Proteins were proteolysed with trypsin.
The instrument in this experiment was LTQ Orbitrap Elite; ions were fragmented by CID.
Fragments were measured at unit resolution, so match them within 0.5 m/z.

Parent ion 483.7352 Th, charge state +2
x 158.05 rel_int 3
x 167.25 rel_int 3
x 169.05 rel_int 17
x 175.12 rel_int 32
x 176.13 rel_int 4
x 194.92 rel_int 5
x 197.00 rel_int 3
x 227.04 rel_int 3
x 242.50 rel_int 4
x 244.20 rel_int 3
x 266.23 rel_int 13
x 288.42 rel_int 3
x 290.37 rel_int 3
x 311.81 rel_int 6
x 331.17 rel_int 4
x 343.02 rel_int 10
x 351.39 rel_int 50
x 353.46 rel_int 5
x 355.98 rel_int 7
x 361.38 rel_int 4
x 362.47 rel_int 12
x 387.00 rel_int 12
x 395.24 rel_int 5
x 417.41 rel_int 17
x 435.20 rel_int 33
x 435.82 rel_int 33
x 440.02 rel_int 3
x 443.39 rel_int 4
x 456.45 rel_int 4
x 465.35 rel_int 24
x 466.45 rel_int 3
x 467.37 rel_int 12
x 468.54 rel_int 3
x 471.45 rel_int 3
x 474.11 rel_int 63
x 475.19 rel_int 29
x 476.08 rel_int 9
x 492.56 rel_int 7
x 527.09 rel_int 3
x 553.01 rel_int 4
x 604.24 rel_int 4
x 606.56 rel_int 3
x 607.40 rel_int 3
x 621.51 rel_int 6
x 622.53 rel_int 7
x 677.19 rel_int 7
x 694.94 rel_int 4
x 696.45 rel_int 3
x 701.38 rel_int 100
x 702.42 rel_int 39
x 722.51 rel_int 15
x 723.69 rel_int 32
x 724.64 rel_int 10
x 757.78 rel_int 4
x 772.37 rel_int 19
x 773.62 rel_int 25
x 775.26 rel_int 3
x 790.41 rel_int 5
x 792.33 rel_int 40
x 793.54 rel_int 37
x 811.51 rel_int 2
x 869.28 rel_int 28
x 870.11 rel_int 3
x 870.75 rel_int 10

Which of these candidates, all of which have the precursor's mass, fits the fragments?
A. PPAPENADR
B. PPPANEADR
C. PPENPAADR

Option A.

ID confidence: 99%
Assignments: 701.38 is y6; 351.39 is y6++; 792.33 is b8; 702.42 is y6 iso1; 435.20 is y8++; 175.12 is y1; 869.28 is y8; 772.37 is y7; 266.23 is b3; 387.00 is y7++; 604.24 is y5; 158.05 is y1-NH3; 775.26 is b8-NH3; 870.11 is y8 iso1